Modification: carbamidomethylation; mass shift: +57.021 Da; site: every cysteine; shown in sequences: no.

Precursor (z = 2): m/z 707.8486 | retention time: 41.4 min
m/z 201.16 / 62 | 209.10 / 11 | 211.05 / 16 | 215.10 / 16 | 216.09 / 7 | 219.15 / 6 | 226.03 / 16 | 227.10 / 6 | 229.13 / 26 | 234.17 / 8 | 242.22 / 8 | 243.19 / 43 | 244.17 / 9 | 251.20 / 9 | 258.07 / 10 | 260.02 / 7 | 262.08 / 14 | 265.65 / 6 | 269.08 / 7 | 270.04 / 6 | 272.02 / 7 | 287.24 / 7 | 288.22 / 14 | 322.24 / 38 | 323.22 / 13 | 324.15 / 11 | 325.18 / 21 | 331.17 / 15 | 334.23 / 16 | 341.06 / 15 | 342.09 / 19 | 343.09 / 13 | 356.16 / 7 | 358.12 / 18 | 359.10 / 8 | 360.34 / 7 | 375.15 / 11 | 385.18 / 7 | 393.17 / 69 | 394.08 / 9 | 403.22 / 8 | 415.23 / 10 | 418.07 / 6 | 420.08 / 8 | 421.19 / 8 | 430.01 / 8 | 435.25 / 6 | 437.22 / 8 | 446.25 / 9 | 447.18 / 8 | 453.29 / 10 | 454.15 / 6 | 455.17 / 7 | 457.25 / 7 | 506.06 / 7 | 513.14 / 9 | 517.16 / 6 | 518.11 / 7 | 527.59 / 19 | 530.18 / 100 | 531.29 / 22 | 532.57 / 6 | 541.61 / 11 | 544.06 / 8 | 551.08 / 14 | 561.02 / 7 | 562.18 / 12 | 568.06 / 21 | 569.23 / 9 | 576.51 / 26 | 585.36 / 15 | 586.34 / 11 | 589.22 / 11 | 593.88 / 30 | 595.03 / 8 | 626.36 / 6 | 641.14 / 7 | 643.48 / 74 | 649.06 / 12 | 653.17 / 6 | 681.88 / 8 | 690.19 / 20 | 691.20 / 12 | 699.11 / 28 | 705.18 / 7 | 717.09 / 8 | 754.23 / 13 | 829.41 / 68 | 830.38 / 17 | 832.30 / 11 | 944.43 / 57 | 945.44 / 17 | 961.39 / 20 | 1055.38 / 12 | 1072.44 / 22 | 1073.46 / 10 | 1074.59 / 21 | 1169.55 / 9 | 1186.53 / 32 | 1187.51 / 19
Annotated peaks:
y2 322.24
y3 393.17
y4 530.18
y5 643.48
y6 829.41
y6(2+) 415.23
y7 944.43
y8 1072.44
y9 1186.53
y9(2+) 593.88
b2 229.13
y3-H2O 375.15
y4-NH3 513.14
y5-NH3 626.36
y9-NH3 1169.55
b2-H2O 211.05
b3-H2O 325.18
b4-H2O 453.29
b6-H2O 754.23
a2 201.16
p-H2O(2+) 699.11
y3 isotope 394.08
y4 isotope 531.29
y6 isotope 830.38
y7 isotope 945.44
y8 isotope 1073.46
y9 isotope 1187.51
Hits:
#1 EVNQDWLHAFR	confident, 99%
PTMs: none
Chemical formula: C64H91N19O18
Calculated mass: 1413.6789 Da
Share of listed intensity explained: 50%
Cleavages seen: 8 of 10
Organism: Bacillus subtilis
Order taken from the database: E1-V2, F10-R11

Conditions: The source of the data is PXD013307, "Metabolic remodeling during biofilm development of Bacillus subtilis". The sample is from Bacillus subtilis subsp. subtilis NCIB 3610 = ATCC 6051 = DSM 10. Proteins were digested with trypsin. The data were collected using HCD fragmentation. Expect fragment mass errors of up to 0.5 m/z.